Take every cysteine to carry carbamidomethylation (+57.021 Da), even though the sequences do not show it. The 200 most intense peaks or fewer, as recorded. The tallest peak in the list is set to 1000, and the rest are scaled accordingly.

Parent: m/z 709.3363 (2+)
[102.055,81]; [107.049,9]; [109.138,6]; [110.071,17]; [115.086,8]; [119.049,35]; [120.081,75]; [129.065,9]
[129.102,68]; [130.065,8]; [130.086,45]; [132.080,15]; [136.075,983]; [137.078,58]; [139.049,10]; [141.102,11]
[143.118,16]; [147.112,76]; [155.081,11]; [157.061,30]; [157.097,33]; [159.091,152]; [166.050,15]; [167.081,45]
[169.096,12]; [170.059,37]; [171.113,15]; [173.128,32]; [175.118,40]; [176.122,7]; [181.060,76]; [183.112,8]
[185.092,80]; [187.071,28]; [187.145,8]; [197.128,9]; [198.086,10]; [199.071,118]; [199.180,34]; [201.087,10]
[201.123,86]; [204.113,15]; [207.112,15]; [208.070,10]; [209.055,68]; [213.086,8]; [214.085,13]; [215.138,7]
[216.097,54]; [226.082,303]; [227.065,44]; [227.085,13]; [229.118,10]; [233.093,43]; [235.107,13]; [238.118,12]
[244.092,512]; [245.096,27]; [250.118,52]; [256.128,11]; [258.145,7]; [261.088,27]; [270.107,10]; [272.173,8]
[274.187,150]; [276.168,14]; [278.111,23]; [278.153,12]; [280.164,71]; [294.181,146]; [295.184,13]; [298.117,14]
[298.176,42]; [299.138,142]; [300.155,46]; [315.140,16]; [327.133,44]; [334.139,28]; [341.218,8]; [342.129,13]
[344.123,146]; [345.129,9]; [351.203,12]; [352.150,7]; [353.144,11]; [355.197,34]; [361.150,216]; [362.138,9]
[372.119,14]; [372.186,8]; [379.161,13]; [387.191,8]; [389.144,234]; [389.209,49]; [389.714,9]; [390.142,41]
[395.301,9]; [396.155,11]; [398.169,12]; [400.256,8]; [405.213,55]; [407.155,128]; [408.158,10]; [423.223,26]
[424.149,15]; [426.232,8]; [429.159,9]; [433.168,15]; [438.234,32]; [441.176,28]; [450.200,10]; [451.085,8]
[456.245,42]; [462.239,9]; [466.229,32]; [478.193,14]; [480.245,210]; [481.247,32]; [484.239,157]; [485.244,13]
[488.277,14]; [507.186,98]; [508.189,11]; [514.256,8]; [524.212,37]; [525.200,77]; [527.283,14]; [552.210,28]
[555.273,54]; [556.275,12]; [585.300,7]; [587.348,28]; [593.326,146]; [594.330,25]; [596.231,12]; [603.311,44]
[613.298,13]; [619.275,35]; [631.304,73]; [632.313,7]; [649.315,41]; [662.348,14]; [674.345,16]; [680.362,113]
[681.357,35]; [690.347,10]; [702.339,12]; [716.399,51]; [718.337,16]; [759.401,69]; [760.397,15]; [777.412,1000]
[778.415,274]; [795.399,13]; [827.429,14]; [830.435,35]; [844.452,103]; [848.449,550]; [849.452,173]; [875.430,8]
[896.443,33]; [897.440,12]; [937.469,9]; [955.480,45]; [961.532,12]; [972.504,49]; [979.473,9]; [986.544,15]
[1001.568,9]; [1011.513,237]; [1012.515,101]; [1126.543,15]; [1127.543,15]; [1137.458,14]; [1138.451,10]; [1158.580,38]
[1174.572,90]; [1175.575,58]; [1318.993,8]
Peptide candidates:
  ENYYAPSLGEFK 0.99
PTMs: none
Formula: C66H92N14O21
Precursor mass error: +1.3 ppm
Matched intensity: 72%
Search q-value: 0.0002
Species: Mytilus edulis
Precursor neutral mass: 1416.658 Da
Order not shown by the fragments: E1-N2
Peak identities: 777.412 y7+, 136.075 Y immonium, 848.449 y8+, 244.092 b2+, 226.082 b2-H2O+, 778.415 y7+ iso1, 1011.513 y9+, 389.144 b3-H2O+, 480.245 y4+, 849.452 y8+ iso1, 484.239 PSLGE internal, 593.326 y5+, 294.181 y2+, 299.138 YY-CO internal, 407.155 b3+, 680.362 y6+, 1012.515 y9+ iso1, 1174.572 y10+, 201.123 SL internal, 102.055 a1+, 185.092 PS internal, 147.112 y1+, 120.081 F immonium, 631.304 PSLGEF internal, 280.164 PSL-H2O internal, 759.401 y7-H2O+, 129.102 y1-H2O+, 1175.575 y10+ iso1, 137.078 Y immonium iso1, 405.213 y3-H2O+, 216.097 a2+, 250.118 NY-CO internal, 389.209 y7++, 300.155 LGE internal, 130.086 y1-NH3+, 167.081 PS-H2O internal, 227.065 b2-NH3+, 327.133 YY internal, 298.176 PSL internal, 830.435 y8-H2O+, 355.197 PSLG internal, 157.097 PS-CO internal, 173.128 SL-CO internal, 481.247 y4+ iso1, 441.176 NYY internal, 187.071 GE internal, 334.139 GEF internal, 552.210 b4-H2O+, 245.096 b2+ iso1, 423.223 y3+, 594.330 y5+ iso1, 278.111 NY internal, 143.118 LG-CO internal, 760.397 y7-H2O+ iso1, 171.113 LG internal, 207.112 YA-CO internal, 662.348 y6-H2O+, 276.168 y2-H2O+, 235.107 YA internal, 485.244 PSLGE internal iso1, 295.184 y2+ iso1, 379.161 a3+, 227.085 b2-H2O+ iso1, 169.096 AP internal, 398.169 YYA internal, 238.118 APS-H2O internal, 141.102 AP-CO internal, 256.128 APS internal, 408.158 b3+ iso1, 389.714 y7++ iso1, 183.112 SL-H2O internal, 258.145 SLG internal, 632.313 PSLGEF internal iso1
Apparently also in the isolation window: EMWQQEVVDVR (2+), giving 175.118 y1+, 261.088 b2+, 274.187 y2+, 587.348 y5+, 844.452 y7+, 972.504 y8+, 1158.580 y9+

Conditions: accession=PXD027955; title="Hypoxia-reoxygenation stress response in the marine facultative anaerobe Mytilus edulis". The sample analysed here came from Mytilus edulis. Sample details: material: digestive gland mitochondria; extract: phosphoprotein enrichment; treatment: hypoxia-reoxygenation (10 min anoxia, 15 min reoxygenation). The peptides result from digestion with trypsin. Mass spectrometer used: Q Exactive.